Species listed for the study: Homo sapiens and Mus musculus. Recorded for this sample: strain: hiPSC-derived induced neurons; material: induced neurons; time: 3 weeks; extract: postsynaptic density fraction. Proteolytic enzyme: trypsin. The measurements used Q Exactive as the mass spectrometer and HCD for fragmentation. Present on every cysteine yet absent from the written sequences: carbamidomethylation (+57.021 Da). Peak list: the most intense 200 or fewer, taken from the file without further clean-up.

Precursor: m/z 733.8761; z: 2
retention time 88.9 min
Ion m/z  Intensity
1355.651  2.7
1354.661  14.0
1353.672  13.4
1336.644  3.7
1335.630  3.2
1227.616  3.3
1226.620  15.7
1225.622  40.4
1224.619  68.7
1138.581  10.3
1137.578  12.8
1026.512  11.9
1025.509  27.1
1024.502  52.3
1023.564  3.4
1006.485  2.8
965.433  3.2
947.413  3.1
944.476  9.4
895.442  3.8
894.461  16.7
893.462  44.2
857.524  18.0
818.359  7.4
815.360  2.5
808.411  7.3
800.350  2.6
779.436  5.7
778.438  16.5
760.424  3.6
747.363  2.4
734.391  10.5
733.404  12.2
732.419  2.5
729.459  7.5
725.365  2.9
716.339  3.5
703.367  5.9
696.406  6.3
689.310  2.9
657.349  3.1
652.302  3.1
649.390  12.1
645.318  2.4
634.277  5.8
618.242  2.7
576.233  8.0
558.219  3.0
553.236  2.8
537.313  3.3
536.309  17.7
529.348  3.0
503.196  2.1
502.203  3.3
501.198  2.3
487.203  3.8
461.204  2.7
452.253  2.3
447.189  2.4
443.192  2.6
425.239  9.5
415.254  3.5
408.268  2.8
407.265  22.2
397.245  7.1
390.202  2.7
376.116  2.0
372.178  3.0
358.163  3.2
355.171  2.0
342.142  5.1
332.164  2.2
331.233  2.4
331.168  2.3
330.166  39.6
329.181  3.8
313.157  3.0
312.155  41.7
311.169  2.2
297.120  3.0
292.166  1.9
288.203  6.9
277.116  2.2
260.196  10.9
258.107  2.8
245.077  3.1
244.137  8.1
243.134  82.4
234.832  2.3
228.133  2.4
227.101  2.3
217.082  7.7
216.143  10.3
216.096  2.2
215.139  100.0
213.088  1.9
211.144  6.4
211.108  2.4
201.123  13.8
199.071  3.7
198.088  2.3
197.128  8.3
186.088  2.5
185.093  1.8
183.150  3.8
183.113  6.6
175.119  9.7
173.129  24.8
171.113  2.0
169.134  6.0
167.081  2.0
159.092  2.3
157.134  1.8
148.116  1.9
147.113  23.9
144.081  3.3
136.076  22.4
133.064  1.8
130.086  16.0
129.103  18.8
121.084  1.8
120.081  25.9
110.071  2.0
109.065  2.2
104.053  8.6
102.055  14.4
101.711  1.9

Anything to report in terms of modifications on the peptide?
Modifications to report: none.

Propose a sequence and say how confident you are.
IESLMDEIEFLK
Match probability: 99%

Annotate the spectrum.
147.113	y1
260.196	y2
407.265	y3
536.309	y4
649.390	y5
778.438	y6
893.462	y7
1024.502	y8
1137.578	y9
1224.619	y10
1353.672	y11
243.134	b2
330.166	b3
818.359	b7
129.103	y1-H2O
130.086	y1-NH3
760.424	y6-H2O
1006.485	y8-H2O
1336.644	y11-NH3
312.155	b3-H2O
425.239	b4-H2O
800.350	b7-H2O
215.139	a2
725.365	precursor-NH3²⁺
173.129	internal-SL-CO
183.113	internal-SL-H2O
199.071	internal-ES-H2O
201.123	internal-SL
217.082	internal-ES
245.077	internal-DE
277.116	internal-EF
332.164	internal-SLM
358.163	internal-DEI
372.178	internal-EIE
376.116	internal-MDE
390.202	internal-IEF
447.189	internal-SLMD
461.204	internal-ESLM
487.203	internal-DEIE
102.055	E immonium
104.053	M immonium
120.081	F immonium
121.084	F immonium iso1
148.116	y1 iso1
216.143	a2 iso1
244.137	b2 iso1
313.157	b3-H2O iso1
331.168	b3 iso1
408.268	y3 iso1
537.313	y4 iso1
779.436	y6 iso1
894.461	y7 iso1
1025.509	y8 iso1
1026.512	y8 iso2
1138.581	y9 iso1
1225.622	y10 iso1
1226.620	y10 iso2
1227.616	y10 iso3

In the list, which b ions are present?
b2, b3 and b7.

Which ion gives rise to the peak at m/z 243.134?
m/z 243.134: b2, the first 2 residues (IE), charge 1+.

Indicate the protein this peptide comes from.
Peripherin (PRPH, P41219, Homo sapiens), residues 218 to 229; the same sequence is also encoded elsewhere (other genes: 1).

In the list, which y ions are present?
y1, y2, y3, y4, y5, y6, y7, y8, y9, y10 and y11.